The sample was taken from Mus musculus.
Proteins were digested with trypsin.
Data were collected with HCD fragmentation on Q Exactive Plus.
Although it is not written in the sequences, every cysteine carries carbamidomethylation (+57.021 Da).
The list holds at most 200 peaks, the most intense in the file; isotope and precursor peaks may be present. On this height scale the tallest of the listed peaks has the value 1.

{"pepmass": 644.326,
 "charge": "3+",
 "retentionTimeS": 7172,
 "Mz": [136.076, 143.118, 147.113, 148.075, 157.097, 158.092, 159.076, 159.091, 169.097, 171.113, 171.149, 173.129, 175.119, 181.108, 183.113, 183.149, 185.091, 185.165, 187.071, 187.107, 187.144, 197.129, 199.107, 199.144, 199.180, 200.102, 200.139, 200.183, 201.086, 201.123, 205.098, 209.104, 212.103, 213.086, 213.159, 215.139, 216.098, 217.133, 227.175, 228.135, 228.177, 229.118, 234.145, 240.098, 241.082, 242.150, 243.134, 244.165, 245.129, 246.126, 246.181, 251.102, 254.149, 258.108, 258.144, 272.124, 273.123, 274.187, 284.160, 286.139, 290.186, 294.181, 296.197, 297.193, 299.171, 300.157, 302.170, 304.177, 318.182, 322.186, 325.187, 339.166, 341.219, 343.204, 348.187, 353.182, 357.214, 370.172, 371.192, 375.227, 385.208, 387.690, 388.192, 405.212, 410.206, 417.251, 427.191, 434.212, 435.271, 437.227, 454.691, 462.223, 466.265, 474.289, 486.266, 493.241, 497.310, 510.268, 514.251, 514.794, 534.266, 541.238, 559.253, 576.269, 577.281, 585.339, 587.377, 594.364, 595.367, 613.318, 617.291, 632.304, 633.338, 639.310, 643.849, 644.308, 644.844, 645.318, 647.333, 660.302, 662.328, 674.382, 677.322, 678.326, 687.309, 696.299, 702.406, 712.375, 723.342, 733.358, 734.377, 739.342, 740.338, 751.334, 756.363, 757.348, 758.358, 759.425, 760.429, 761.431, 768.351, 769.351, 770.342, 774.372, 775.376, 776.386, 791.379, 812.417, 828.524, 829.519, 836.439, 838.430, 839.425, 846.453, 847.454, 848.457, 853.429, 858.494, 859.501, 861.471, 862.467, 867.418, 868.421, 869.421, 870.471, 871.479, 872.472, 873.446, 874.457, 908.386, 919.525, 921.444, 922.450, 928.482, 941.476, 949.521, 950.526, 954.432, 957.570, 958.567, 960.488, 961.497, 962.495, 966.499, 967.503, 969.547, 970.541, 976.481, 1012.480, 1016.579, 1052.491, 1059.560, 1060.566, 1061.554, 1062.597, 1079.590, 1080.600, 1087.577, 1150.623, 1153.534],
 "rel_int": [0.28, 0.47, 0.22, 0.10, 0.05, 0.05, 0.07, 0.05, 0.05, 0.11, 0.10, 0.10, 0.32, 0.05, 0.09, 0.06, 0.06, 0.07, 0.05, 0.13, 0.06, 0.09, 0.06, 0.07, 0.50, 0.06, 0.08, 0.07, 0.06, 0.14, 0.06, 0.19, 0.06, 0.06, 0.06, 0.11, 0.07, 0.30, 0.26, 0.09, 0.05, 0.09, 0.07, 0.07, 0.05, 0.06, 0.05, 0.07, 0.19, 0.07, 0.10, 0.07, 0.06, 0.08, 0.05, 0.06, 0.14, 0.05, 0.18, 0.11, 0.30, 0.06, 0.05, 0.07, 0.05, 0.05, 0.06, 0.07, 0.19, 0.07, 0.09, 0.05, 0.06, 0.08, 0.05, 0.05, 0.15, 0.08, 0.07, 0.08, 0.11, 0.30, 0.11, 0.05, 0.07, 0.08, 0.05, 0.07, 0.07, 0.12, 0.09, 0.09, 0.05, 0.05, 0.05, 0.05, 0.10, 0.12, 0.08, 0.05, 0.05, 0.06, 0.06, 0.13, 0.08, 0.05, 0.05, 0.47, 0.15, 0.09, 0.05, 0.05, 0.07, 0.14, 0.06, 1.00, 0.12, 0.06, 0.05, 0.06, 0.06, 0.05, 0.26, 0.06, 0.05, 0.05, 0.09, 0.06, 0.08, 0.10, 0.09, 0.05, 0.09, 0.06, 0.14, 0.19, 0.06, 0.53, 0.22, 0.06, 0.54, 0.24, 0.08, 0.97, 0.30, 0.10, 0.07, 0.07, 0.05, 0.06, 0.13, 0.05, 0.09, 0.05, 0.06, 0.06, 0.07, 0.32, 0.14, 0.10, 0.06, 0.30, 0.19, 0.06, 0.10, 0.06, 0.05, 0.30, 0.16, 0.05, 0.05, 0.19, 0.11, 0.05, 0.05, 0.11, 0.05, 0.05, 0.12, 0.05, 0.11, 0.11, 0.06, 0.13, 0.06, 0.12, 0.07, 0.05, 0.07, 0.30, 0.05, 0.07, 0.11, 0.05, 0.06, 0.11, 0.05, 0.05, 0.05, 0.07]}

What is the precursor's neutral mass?
1929.956 Da, calculated as (m/z − 1.00728) × 3.

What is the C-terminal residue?
It is lysine (K).

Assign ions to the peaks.
y1 +K	147.113
y2 +S	234.145
y3 +N	348.187
y5 +NN	576.269
y6 +T	677.322
y6++	339.166
y7 +P	774.372
y7++	387.690
y8 +F	921.444
y9 +M	1052.491
y10 +T	1153.534
b2 +LI	227.175
y5-NH3	559.253
y6-NH3	660.302
y7-H2O	756.363
y7-NH3	757.348
b6-H2O	647.333
b8-H2O	861.471
a2	199.180
internal-TSL-H2O	284.160
internal-TSL	302.170
internal-PTNN	427.191
internal-PTNNN	541.238
imm. Y	136.076
a2 M+1	200.183
b2 M+1	228.177
y7++ M+1	388.192
y6 M+1	678.326
y7-NH3 M+1	758.358
y7 M+1	775.376
y7 M+2	776.386
b8-H2O M+1	862.467
y8 M+1	922.450

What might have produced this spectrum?
- LIYSTSLTMFPTNNNSK, 0.99

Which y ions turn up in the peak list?
y1, y2, y3, y5, y6, y7, y8, y9 and y10.

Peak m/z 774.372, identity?
m/z 774.372 represents y7, namely the last 7 residues (PTNNNSK), charge 1+.

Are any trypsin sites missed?
None were missed.